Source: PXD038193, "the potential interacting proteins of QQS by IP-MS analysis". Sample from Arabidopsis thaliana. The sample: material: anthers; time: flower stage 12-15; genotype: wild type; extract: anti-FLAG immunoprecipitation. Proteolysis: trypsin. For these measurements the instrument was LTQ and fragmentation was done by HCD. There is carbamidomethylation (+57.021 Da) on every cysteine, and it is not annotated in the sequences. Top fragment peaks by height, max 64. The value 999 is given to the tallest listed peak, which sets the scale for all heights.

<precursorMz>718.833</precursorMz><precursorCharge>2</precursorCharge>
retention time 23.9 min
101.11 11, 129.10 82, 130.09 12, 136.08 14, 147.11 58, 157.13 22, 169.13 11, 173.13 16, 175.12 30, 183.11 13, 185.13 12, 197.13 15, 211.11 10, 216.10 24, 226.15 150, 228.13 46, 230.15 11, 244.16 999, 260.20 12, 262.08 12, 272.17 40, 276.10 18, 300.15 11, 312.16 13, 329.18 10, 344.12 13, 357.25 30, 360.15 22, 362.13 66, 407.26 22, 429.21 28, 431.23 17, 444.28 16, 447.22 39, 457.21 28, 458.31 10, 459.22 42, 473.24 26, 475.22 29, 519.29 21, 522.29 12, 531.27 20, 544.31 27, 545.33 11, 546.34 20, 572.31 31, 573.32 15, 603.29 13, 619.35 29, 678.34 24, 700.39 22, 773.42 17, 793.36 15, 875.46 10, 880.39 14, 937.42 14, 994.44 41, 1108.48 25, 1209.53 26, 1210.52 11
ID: INTNGGSDFAGMPR (90%)
PTMs: none; Chemical formula: C59H93N19O21S; Monoisotopic mass: 1435.6514 Da; Intensity explained: 13%; Observed mass: 1435.651 Da; Stretches of unproven order: I1-N2, A10-M12
Marked peaks: y1 (175.12), b2-NH3 (211.11), b2 (228.13), y2 (272.17), b3-NH3 (312.16), b3 (329.18), y5 (531.27), y6 (678.34), y7 (793.36), y8 (880.39), y9 (937.42), y10 (994.44), y11 (1108.48), y12 (1209.53)